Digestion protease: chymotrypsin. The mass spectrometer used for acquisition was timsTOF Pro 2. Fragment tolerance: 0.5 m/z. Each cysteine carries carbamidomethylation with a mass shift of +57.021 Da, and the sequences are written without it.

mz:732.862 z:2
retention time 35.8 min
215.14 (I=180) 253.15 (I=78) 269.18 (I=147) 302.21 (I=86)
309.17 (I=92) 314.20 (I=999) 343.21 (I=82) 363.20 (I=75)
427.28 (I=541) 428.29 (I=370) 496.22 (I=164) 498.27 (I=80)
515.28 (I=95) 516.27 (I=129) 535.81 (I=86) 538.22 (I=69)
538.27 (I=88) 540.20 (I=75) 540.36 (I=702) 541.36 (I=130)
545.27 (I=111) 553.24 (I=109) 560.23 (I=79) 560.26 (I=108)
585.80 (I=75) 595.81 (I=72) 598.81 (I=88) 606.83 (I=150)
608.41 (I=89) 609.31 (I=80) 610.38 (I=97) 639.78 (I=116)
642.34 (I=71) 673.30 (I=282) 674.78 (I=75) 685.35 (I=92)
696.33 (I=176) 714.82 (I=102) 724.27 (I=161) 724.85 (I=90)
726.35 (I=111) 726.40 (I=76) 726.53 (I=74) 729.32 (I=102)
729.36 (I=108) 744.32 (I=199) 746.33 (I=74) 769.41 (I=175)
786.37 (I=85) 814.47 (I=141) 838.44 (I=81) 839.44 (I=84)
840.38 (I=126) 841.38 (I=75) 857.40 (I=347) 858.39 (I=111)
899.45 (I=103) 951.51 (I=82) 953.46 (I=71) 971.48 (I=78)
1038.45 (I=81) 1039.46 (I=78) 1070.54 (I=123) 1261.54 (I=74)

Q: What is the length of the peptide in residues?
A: It has 13 residues.

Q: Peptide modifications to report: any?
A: Modifications to report: none.

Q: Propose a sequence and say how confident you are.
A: DVVIINDSLDQAY
Reliability: very high, 99%

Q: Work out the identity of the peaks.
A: 253.15 y2, 496.22 y4, 609.31 y5, 696.33 y6, 1038.45 y9, 215.14 b2, 314.20 b3, 427.28 b4, 540.36 b5, 769.41 b7, 363.20 y3-H2O, 838.44 b8-H2O, 839.44 b8-NH3, 951.51 b9-H2O, 541.36 b5 M+1